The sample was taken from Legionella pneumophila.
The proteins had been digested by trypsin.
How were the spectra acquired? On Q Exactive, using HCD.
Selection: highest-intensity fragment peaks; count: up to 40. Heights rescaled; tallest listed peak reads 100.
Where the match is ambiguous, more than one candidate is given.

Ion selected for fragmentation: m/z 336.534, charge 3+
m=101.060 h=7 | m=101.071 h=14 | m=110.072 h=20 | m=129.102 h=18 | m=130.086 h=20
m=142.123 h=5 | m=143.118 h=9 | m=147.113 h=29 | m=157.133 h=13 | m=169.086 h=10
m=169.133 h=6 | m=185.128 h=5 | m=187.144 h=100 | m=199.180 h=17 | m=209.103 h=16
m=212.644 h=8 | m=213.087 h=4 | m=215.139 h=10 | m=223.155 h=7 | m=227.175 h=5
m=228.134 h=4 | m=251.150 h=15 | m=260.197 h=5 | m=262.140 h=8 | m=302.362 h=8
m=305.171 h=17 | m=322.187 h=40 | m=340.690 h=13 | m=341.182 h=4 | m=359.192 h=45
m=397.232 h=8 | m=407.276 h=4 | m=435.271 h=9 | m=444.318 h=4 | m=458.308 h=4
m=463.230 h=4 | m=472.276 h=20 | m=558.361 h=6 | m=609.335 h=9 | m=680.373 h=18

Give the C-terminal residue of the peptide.
Lysine, i.e. K.

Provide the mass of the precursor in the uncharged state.
Evaluating 3 × (m/z − 1.00728) gives 1006.580 Da.

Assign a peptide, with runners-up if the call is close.
TLIAHLPDK
Match confidence: 99%
Other contenders: n/a

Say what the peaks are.
  110.072 immonium H
  129.102 y1-18
  130.086 y1-17
  147.113 y1
  157.133 int(IA-28)
  185.128 int(IA)
  187.144 a2
  199.180 int(LI-28)
  209.103 int(AH)
  213.087 int(PD)
  215.139 b2
  223.155 int(HL-28)
  227.175 int(LI)
  251.150 int(HL)
  262.140 y2
  305.171 y5(2+)
  322.187 int(IAH)
  340.690 y6(2+)
  341.182 y3-18
  359.192 y3
  397.232 y7(2+)
  435.271 int(LIAH)
  463.230 int(HLPD)
  472.276 y4
  609.335 y5
  680.373 y6

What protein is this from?
Type IVB secretion system protein DotA (dotA, A0AAN5SZI3), residues 931 to 939; it is shared, with other genes numbering 1.

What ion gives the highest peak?
m/z: 187.144 | Ion: a2 | Description: the first 2 residues (TL), charge 1+, minus CO

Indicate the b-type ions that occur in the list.
b2.